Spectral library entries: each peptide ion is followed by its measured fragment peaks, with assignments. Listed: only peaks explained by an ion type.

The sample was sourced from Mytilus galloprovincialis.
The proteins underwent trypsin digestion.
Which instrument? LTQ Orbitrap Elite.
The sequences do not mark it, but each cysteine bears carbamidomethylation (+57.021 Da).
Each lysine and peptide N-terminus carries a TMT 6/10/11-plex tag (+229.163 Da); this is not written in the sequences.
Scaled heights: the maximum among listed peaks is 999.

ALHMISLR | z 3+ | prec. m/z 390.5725
m/z=104.053 | i=102 | annotation=Imm-M;
m/z=110.071 | i=999 | annotation=Imm-H;
m/z=112.087 | i=22 | annotation=Imm-R-NH3;
m/z=158.093 | i=72 | annotation=y1-NH3;
m/z=173.129 | i=131 | annotation=int(IS-CO);
m/z=175.119 | i=197 | annotation=y1;
m/z=201.124 | i=79 | annotation=int(IS);
m/z=223.156 | i=12 | annotation=int(LH-CO);
m/z=230.170 | i=122 | annotation=intact tag;
m/z=251.151 | i=12 | annotation=int(LH);
m/z=271.177 | i=73 | annotation=y2-NH3;
m/z=273.212 | i=133 | annotation=a1;
m/z=288.204 | i=35 | annotation=y2;
m/z=301.207 | i=597 | annotation=b1;
m/z=314.154 | i=17 | annotation=int(MIS-H2O);
m/z=332.164 | i=35 | annotation=int(MIS);
m/z=358.209 | i=75 | annotation=y3-NH3;
m/z=375.235 | i=234 | annotation=y3;
m/z=386.296 | i=248 | annotation=a2;
m/z=414.291 | i=819 | annotation=b2;
m/z=470.309 | i=18 | annotation=y4-H2O;
m/z=471.294 | i=25 | annotation=y4-NH3;
m/z=488.320 | i=328 | annotation=y4;
m/z=498.303 | i=15 | annotation=b7^2+;
m/z=523.357 | i=65 | annotation=a3;
m/z=551.351 | i=202 | annotation=b3;
m/z=602.338 | i=10 | annotation=y5-NH3;
m/z=619.360 | i=379 | annotation=y5;
m/z=756.418 | i=40 | annotation=y6
Assignment confidence: very strong, 99%